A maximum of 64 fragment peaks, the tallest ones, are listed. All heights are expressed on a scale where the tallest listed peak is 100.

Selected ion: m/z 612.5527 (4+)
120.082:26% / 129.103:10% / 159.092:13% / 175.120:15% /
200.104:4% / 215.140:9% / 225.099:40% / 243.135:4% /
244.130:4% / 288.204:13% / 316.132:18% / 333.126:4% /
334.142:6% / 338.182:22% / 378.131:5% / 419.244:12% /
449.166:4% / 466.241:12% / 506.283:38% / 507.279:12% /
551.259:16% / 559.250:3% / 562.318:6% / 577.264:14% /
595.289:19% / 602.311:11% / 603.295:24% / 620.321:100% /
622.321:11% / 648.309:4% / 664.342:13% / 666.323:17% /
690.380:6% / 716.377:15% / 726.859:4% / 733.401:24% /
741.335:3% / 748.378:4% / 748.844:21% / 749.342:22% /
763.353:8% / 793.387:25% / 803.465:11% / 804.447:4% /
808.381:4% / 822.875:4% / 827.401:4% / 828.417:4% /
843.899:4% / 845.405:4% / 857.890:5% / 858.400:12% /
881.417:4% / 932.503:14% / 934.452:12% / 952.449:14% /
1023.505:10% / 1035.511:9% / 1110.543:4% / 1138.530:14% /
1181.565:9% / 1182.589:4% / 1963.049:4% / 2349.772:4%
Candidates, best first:
  SHIQEAQSAWKDDFALNSMLR: 99%
Mods: none; Formula: C106H163N31O34S; Monoisotopic mass: 2446.1699 Da; Share of listed intensity explained: 69%; Species: Homo sapiens
Annotated peaks: 120.082 = F immonium, 159.092 = W immonium, 175.120 = y1, 200.104 = internal AQ, 225.099 = b2, 244.130 = internal KD, 288.204 = y2, 333.126 = internal NSM, 334.142 = internal DFA, 338.182 = b3, 378.131 = internal DDF, 419.244 = y3, 449.166 = internal DDFA, 466.241 = b4, 506.283 = y4, 595.289 = b5, 602.311 = y5-18, 603.295 = y5-17, 620.321 = y5, 648.309 = b6-18, 666.323 = b6, 716.377 = y6-17, 733.401 = y6, 748.378 = y12^2, 748.844 = b13^2, 749.342 = b13^2 13C, 804.447 = y7, 827.401 = y14^2, 857.890 = b15^2, 881.417 = b8, 934.452 = b9-18, 952.449 = b9, 1110.543 = a10, 1138.530 = b10, 1181.565 = y10

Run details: In terms of species, the sample is from Homo sapiens. Fragmentation technique: HCD.